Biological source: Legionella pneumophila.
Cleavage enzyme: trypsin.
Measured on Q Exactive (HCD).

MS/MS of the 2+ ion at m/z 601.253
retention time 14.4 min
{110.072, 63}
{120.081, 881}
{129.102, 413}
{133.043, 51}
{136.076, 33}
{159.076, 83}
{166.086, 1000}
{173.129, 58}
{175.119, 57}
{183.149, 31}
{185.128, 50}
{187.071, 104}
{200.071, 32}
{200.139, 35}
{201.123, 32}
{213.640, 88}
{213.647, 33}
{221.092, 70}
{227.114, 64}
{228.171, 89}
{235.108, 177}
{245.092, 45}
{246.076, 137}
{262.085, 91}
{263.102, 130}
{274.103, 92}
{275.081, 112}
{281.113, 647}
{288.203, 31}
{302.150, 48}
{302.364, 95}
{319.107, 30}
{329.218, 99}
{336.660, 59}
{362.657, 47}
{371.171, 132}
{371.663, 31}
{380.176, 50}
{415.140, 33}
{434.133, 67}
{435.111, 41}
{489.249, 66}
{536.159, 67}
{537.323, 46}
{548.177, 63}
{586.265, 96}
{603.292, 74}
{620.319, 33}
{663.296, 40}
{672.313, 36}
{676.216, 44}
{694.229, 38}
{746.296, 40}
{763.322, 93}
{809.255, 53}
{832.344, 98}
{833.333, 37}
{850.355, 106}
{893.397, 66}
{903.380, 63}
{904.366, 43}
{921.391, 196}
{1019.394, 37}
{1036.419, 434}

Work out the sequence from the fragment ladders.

At charge 2+, a precursor m/z of 601.253 gives a neutral mass of 1200.491 Da.

b series (read from the N-terminus; start 1.007, a proton):
b2 228.171: +227.164 = a gap that could be K + V
b3 329.218: +101.047 = T
b4 489.249: +160.031 = C(+57.02)
b5 603.292: +114.043 = N
b6 763.322: +160.030 = C(+57.02)
b7 850.355: +87.033 = S
b8 921.391: +71.036 = A
b9 1036.419: +115.028 = D
Remaining mass between the last b ion and MH+ - H2O: 147.07 = F

Result: (227.164 Da)TC[Carbamidomethyl]NC[Carbamidomethyl]SADF, incomplete where a mass is shown.

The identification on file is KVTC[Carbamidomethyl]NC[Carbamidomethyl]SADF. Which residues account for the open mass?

Gap 227.164 -> KV (227.163)
The whole peptide comes to 1200.490 Da, against 1200.491 measured.

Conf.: firm
Assigned peaks: 166.086 y1, 120.081 imm(F), 281.113 y2, 1036.419 b9, 921.391 b8, 263.102 y2-H2O, 275.081 internal-C[Carbamidomethyl]N, 850.355 b7, 187.071 internal-AD, 329.218 b3, 832.344 b7-H2O, 586.265 b5-NH3, 763.322 b6, 274.103 internal-SAD, 262.085 internal-TC[Carbamidomethyl], 228.171 b2, 159.076 internal-SA, 603.292 b5, 536.159 internal-TC[Carbamidomethyl]NC[Carbamidomethyl], 434.133 internal-C[Carbamidomethyl]SAD, 489.249 b4, 893.397 a8, 903.380 b8-H2O, 173.129 internal-VT-CO, 133.043 imm(C(cam)), 302.150 b5²⁺, 904.366 b8-NH3, 435.111 internal-C[Carbamidomethyl]NC[Carbamidomethyl], 746.296 b6-NH3, 833.333 b7-NH3, 1019.394 b9-NH3, 201.123 internal-VT, 319.107 internal-C[Carbamidomethyl]SA